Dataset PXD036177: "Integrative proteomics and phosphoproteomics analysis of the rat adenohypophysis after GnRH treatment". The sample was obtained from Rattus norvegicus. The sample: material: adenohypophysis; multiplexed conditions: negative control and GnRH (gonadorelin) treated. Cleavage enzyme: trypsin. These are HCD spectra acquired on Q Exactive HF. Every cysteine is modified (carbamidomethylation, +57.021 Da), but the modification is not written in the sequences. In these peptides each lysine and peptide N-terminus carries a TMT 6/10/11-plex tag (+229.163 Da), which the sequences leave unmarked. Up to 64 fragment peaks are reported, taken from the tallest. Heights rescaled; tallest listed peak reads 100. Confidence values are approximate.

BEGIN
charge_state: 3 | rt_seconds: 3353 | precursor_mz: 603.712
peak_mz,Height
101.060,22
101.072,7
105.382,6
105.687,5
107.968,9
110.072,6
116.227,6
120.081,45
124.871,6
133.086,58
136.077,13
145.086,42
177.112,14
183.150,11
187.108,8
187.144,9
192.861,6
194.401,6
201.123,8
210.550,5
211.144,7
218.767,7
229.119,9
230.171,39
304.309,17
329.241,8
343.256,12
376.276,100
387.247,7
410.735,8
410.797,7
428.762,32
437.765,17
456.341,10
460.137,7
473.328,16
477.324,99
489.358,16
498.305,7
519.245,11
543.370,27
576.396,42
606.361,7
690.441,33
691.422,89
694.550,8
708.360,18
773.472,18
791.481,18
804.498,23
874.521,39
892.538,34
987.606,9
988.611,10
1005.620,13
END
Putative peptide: LTVFTTLIDVTK 99%
Chemical formula: C79[13C]8H147N15[15N]2O23; Matched intensity: 60%; Cleavages seen: 10 of 11; Protein's organism: Rattus norvegicus; Residues the ladder does not order: T2-V3
Identified fragments: 120.08 [imm. F], 201.12 [int. TV], 229.12 [int. ID], 230.17 [cleaved tag], 343.26 [b1], 376.28 [y1], 477.32 [y2], 543.37 [b3], 576.40 [y3], 690.44 [b4], 691.42 [y4], 773.47 [b5-H2O], 791.48 [b5], 804.50 [y5], 874.52 [b6-H2O], 892.54 [b6], 987.61 [b7-H2O], 988.61 [b7-H2O 13C], 1005.62 [b7]